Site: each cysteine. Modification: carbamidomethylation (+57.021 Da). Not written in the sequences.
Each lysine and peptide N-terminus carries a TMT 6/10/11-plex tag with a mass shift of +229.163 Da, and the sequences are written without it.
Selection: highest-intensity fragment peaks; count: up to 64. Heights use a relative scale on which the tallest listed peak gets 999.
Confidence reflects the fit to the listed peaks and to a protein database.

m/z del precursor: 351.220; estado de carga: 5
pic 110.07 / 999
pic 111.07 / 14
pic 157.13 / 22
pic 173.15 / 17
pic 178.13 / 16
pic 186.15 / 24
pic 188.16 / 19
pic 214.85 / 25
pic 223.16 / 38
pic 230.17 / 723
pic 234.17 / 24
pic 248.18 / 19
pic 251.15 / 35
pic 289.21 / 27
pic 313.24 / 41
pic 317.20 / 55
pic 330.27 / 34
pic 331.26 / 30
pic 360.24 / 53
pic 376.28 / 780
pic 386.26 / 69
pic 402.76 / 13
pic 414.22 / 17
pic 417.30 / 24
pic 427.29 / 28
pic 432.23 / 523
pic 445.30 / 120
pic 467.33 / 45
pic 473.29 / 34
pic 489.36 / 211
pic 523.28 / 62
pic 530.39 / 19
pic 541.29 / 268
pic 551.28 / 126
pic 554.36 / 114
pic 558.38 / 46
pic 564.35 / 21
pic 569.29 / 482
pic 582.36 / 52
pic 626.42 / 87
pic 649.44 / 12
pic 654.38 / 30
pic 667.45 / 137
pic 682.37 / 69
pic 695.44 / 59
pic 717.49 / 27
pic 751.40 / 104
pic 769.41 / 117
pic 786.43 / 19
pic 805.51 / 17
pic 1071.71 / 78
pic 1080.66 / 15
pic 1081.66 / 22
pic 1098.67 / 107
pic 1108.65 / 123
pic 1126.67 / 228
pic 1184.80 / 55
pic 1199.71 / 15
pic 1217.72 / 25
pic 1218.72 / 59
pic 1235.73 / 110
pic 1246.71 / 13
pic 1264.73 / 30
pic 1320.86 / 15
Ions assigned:
376.28  y1 +K
489.36  y2 +I
626.42  y3 +H
1320.86  y7
317.20  b1 +S
432.23  b2 +D
569.29  b3 +H
682.37  b4 +L
769.41  b5 +S
1126.67  b6 +K
414.22  b2-H2O
551.28  b3-H2O
751.40  b5-H2O
1108.65  b6-H2O
289.21  a1
541.29  a3
654.38  a4
1098.67  a6
223.16  int(HL-CO)
251.15  int(HL)
417.30  int(SK-CO)
427.29  int(SK-H2O)
445.30  int(SK)
558.38  int(LSK)
564.35  int(SKH-H2O)
582.36  int(SKH)
695.44  int(HLSK)
110.07  imm H
230.17  cleaved tag
Proposed sequence: SDHLSKHIK - 99%
Modifications: only the fixed ones | Molecular formula: C70[13C]12H137N18[15N]3O20 | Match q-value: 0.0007 | Measured neutral mass: 1751.064 Da

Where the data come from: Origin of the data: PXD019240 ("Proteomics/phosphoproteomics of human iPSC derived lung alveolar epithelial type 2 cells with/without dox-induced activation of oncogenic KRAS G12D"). Biological source: Homo sapiens. Sample details: strain: iPSC line with NKX2-1 GFP and SFTPC tdTomato reporters; material: iPSC-derived alveolar epithelial type 2 cells; genotype: doxycycline-inducible KRAS G12D in AAVS1; extract: whole proteome; tmt mix: doxycycline vs vehicle. Protease for the digest: trypsin. Tandem mass spectra were obtained on Q Exactive HF-X. The software merged each recognised isotope cluster into one peak at charge 1.